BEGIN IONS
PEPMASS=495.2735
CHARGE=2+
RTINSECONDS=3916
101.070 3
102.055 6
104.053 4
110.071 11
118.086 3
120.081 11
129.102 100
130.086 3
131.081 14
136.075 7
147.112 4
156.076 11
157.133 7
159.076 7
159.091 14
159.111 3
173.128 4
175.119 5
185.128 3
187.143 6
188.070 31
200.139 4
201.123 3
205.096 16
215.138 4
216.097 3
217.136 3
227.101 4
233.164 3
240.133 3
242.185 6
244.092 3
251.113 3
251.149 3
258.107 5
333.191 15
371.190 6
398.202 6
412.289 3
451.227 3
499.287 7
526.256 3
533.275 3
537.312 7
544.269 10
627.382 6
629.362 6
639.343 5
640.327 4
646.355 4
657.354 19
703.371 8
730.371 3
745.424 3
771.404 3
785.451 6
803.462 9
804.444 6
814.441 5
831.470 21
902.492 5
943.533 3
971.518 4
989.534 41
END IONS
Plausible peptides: {"SAKGAAGATGAK": 0.90, "SAKEQIKW": 0.05}
Modified residues: none; Molecular formula: C40H72N14O15; Matched intensity: 42%; Protein match: Paired mesoderm homeobox protein 2A (Phox2a, Q62066); Location: 153-164
Matched peaks for the leading candidate: 129.10 y1-H2O; 130.09 y1-NH3; 131.08 a2; 147.11 y1; 159.08 b2; 200.14 y2-H2O; 201.12 y2-NH3; 398.20 b5-NH3; 526.26 b7-NH3; 646.36 y8; 703.37 y9; 814.44 y10-NH3; 831.47 y10; 902.49 y11; 989.53 prec

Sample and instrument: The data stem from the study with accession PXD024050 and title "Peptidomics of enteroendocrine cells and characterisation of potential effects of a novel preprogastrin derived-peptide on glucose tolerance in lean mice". Species: Mus musculus. Peptidomics of mouse enteroendocrine cells (FACS-purified NeuroD1/YFP-positive cells), gastrointestinal tissue and primary intestinal culture supernatants to identify novel gut-derived peptides. Designs include regional comparison along the gut, basal versus forskolin/IBMX/glucose-stimulated secretion, and lean versus high fat diet-fed mice. Selected candidate peptides were then tested in vivo for effects on glucose tolerance. Peptides analyzed as is, no protease digest. Mass spectrometer used: Q Exactive.